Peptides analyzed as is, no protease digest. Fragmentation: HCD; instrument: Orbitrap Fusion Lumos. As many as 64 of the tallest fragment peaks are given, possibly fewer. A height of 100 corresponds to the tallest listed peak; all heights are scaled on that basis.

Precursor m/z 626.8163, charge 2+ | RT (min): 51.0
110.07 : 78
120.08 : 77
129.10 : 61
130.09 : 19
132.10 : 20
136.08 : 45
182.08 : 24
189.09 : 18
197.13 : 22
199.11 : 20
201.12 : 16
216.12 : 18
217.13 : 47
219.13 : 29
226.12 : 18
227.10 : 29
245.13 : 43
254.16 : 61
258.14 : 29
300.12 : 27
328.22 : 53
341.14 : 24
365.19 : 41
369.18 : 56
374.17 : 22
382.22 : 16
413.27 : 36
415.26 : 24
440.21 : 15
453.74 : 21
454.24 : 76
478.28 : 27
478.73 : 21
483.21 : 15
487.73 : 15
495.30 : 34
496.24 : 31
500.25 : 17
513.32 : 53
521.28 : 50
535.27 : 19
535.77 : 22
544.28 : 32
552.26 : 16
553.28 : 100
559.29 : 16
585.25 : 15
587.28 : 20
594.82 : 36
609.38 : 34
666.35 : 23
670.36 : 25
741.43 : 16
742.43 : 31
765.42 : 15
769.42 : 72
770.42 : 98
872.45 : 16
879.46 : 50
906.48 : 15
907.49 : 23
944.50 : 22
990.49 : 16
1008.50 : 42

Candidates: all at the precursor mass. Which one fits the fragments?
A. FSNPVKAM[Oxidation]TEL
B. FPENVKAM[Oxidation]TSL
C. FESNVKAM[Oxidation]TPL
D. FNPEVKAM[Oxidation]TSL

Final answer: B, FPENVKAM[Oxidation]TSL.

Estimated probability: 99%
Annotated peaks: 120.08: Imm-F, 132.10: y1, 201.12: y2-H2O, 217.13: a2, 219.13: y2, 245.13: b2, 341.14: internal-PEN, 374.17: b3, 440.21: internal-PENV, 496.24: y9-NH3++, 521.28: y10-CH4SO++, 544.28: y10-H2O++, 552.26: b10-H2O++, 553.28: y10++, 559.29: a5, 587.28: b5, 594.82: precursor-CH4SO++, 666.35: y6, 765.42: y7, 879.46: y8, 944.50: y9-CH4SO, 990.49: y9-H2O, 1008.50: y9